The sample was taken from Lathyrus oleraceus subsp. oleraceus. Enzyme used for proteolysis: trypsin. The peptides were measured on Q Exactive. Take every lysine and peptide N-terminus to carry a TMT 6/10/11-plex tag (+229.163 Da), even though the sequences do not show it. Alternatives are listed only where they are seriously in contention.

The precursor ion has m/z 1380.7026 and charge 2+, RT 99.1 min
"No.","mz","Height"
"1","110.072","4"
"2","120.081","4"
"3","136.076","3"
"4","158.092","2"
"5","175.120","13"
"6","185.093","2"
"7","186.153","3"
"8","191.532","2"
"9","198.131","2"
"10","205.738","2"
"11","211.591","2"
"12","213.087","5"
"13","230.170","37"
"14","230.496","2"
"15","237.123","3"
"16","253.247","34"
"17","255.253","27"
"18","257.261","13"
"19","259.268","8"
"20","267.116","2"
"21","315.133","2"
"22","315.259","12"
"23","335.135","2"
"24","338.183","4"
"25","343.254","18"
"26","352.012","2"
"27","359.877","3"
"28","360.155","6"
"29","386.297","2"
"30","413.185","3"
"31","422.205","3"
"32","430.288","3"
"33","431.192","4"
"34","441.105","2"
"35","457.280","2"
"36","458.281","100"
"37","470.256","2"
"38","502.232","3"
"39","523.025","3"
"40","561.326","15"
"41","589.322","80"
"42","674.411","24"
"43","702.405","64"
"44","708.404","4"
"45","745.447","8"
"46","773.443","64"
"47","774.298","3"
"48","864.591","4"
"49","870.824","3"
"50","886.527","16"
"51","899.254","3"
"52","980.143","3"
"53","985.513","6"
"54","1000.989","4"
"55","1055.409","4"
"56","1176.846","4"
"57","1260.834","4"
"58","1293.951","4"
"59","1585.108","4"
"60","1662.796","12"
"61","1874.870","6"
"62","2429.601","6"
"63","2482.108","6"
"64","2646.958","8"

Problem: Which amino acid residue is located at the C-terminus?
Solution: It is arginine (R).

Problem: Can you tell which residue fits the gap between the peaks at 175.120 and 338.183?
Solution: A gap of 163.063 fits tyrosine (Y), residue mass 163.063.

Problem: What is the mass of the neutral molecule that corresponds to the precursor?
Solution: With 1.00728 as the proton mass, (m/z − 1.00728) × 2 = 2759.391 Da.

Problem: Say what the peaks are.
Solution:
175.120 y1+ +R
338.183 y2+ +Y
708.404 y6+
985.513 y8+ +NY
1662.796 y15+
1874.870 y17+ +PD
343.254 b1+ +L
458.281 b2+ +D
589.322 b3+ +M
702.405 b4+ +I
773.443 b5+ +A
886.527 b6+ +I
158.092 y1-NH3+
422.205 y3-NH3+
315.259 a1+
430.288 a2+
561.326 a3+
674.411 a4+
745.447 a5+
185.093 internal PD-CO
213.087 internal PD
335.135 internal NYG
360.155 internal PDF
431.192 internal PDFA
502.232 internal PDFAA
120.081 imm. F
136.076 imm. Y
230.170 tag ion

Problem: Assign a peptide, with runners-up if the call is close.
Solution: LDMIAIPDFAAGAMENYGLVTYR
How sure: firm
Other contenders: none close

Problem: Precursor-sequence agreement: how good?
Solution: The error is +1.5 ppm relative to the theoretical m/z of 1380.7006.

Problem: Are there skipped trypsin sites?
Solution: No missed sites.

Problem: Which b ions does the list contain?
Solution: b1, b2, b3, b4, b5 and b6.